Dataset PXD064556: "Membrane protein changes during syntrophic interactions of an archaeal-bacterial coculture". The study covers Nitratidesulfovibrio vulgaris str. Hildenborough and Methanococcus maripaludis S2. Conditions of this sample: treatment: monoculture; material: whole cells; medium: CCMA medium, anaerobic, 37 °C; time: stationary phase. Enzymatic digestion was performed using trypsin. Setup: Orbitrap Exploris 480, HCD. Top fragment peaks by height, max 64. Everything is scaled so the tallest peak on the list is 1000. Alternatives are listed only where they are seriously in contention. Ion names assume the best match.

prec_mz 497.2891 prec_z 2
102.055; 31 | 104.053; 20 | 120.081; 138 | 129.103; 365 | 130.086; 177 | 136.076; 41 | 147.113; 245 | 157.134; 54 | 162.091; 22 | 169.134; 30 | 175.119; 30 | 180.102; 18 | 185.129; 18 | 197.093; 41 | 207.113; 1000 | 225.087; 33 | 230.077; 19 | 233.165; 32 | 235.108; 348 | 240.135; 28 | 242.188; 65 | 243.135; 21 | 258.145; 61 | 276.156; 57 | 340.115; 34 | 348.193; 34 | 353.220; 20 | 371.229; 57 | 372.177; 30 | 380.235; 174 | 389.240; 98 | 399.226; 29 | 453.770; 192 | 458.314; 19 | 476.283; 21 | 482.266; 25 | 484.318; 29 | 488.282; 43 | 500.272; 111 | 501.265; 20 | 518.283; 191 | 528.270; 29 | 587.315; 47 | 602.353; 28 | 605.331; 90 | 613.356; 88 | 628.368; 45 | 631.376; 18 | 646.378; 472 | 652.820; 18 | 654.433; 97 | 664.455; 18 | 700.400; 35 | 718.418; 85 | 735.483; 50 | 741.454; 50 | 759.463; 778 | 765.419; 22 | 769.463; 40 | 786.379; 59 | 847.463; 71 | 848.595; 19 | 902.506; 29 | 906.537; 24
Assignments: 102.06: immonium E; 120.08: immonium F; 129.10: y1-H2O; 130.09: y1-NH3; 147.11: y1; 207.11: a2; 235.11: b2; 242.19: internal-LK; 243.14: internal-EL; 258.15: y2-H2O; 276.16: y2; 348.19: b3; 371.23: y3-H2O; 372.18: internal-ELE; 380.24: y6++; 389.24: y3; 453.77: y7++; 476.28: b4; 484.32: internal-LKEL; 488.28: precursor-H2O++; 500.27: y4-H2O; 518.28: y4; 587.32: b5-H2O; 605.33: b5; 628.37: y5-H2O; 646.38: y5; 700.40: b6-H2O; 718.42: b6; 741.45: y6-H2O; 759.46: y6; 847.46: b7; 906.54: y7
Best match: SFLKELEK (very high, 99%)
PTMs: none
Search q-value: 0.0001
Precursor neutral mass: 992.564 Da
Stretches of unproven order: none